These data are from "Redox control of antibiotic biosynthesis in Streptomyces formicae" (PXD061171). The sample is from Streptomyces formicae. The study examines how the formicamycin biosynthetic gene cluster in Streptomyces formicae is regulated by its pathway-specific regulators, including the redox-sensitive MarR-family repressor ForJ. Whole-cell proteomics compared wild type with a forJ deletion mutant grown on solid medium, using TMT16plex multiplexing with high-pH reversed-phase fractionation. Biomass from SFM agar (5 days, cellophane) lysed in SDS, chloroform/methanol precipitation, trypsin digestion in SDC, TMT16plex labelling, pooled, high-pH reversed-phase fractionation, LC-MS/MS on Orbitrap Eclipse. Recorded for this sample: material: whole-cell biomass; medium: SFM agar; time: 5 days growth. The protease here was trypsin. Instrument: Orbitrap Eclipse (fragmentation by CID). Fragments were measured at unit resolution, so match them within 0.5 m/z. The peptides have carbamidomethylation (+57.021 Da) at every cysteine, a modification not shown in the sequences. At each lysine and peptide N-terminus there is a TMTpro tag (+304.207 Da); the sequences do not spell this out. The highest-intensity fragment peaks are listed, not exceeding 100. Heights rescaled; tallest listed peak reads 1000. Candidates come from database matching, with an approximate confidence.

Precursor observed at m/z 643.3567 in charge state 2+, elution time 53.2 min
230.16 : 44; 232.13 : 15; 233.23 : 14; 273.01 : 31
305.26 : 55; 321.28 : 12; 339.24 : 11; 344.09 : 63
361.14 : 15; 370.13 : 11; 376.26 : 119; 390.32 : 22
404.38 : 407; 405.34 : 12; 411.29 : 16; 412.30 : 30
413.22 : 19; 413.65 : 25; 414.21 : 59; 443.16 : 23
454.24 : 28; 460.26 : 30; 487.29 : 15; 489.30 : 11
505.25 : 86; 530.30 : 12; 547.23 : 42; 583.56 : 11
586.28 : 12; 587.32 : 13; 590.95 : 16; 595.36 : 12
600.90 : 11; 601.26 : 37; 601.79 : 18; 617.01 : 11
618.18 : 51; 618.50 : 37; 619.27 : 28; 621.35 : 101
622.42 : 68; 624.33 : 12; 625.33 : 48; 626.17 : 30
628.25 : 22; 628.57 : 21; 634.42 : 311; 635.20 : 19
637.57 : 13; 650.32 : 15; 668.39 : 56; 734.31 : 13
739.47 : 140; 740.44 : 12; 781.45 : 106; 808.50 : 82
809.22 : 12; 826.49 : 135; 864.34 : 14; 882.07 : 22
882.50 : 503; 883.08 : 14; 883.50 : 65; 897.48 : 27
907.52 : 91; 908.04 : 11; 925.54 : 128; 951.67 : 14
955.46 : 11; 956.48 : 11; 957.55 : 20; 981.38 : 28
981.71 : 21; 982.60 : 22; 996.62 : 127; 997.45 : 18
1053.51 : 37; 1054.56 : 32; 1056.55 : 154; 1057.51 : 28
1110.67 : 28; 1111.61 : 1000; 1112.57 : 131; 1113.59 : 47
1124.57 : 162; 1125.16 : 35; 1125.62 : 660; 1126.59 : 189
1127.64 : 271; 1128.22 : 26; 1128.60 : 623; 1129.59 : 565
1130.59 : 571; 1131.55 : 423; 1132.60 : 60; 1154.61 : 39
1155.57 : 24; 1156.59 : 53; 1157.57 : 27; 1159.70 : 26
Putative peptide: VTYASVADR, firm, 99%
Monoisotopic mass: 1284.6999 Da | Error: -0.8 ppm | Cleavages seen: 8 of 8 | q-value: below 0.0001 | Taxon: Streptomyces formicae | Neutral mass: 1284.699 Da
Assigned peaks: y4 460.26, y5 547.23, y6 618.50, y7 781.45, y8 882.50, b1 404.38, b2 505.25, b3 668.39, b4 739.47, b5 826.49, b6 925.54, b7 996.62, b8 1111.61, y6-NH3 601.26, b5-H2O 808.50, b6-H2O 907.52, a1 376.26, p-H2O(2+) 634.42, b1 M+1 405.34, b4 M+1 740.44, b7 M+1 997.45, b8 M+1 1112.57